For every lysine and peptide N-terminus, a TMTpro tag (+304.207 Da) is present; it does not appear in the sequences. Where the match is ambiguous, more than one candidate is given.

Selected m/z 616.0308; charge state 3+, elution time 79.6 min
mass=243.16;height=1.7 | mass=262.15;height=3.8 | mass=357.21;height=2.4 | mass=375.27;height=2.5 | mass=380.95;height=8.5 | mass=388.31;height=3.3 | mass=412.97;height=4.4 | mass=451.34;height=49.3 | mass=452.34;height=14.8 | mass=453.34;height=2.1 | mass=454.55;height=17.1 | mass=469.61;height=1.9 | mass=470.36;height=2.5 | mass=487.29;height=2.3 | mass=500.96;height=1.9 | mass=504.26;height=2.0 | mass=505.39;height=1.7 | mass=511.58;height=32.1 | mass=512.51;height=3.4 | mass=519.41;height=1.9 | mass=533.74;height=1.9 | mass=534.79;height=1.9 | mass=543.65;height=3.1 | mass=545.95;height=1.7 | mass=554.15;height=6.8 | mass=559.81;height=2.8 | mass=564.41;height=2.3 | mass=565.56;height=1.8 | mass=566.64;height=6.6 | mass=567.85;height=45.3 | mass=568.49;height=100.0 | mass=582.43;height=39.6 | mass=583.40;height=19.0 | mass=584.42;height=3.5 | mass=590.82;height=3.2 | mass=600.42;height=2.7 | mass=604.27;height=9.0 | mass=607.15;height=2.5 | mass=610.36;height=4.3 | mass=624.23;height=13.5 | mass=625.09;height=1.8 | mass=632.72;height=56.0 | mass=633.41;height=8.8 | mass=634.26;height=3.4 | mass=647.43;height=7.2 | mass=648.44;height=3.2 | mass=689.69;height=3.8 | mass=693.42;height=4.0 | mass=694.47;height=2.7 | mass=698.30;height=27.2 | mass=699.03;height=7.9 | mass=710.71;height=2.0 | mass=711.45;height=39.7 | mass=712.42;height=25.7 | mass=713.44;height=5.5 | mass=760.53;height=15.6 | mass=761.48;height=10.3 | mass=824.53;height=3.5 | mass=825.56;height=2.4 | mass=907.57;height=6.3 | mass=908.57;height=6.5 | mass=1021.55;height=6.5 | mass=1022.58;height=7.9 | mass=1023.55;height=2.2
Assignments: y1 +K 451.34, y2 +M 582.43, b8++ 632.72, b9++ +M 698.30, y6++ or b6++ 511.58, y1 isotope 452.34, y2 isotope 583.40
Suggested sequence: YLPFVPSRMK
Estimated confidence: 0.75
Runners-up: another sequence or form (0.25)

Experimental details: organism=Homo sapiens. Experimental condition: strain: HEK293T; material: cultured cells; extract: AHA-labelled newly synthesized proteins, streptavidin enrichment. Enzyme: trypsin. The mass spectrometer used was Orbitrap Fusion Lumos, with CID as the fragmentation method. Fragment m/z values are accurate only to about 0.5.